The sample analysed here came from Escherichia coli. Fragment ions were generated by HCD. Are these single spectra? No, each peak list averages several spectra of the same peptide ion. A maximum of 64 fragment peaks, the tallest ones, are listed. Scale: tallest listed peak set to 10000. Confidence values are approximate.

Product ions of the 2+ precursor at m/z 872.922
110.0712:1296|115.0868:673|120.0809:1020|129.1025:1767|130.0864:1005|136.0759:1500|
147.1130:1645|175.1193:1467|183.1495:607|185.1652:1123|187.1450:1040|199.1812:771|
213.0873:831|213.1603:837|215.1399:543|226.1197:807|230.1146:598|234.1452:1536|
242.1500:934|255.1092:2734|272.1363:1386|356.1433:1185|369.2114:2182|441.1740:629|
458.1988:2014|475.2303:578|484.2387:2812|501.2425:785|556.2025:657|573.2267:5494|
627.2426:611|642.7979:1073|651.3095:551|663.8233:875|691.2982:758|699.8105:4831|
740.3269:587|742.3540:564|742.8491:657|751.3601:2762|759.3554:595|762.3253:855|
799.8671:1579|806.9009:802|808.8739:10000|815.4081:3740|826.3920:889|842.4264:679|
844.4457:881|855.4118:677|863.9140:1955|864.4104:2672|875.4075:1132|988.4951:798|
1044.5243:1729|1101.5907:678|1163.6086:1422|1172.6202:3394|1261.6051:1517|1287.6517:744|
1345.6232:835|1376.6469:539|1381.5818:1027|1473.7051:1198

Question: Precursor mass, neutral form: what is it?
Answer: (m/z − 1.00728) × 2 = 1743.829 Da.

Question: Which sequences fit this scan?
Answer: DRGEDALIIYDDLSK with a sodium ion in place of a proton (+21.982 Da); the site is not settled (0.99)

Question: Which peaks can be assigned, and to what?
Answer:
573.2267  b5
699.8105  b12^2
815.4081  y14^2
1172.6202  y10
484.2387  y4
255.1092  b2-17
864.4104  p-17^2
458.1988  b4
863.9140  p-18^2
129.1025  y1-18
147.1130  y1
799.8671  b14^2
234.1452  y2
1261.6051  b11
136.0759  imm. Y
272.1363  b2
1473.7051  y13
875.4075  y7
1381.5818  b12-17
130.0864  y1-17
762.3253  y6
806.9009  y14-17^2
988.4951  y8
691.2982  b12-17^2
1287.6517  y11
1101.5907  y9
556.2025  b5-17
441.1740  b4-17
627.2426  b6-17
740.3269  b7-17

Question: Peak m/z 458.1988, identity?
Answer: The peak at m/z 458.1988 is the ion b4, which here means the first 4 residues (DRGE), charge 1+.

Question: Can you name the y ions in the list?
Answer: y1, y2, y4, y6, y7, y8, y9, y10, y11, y13 and y14.

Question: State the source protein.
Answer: ATP synthase subunit alpha (atpA, P0ABB0), residues 251 to 265.

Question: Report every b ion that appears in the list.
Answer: b2, b4, b5, b11, b12 and b14.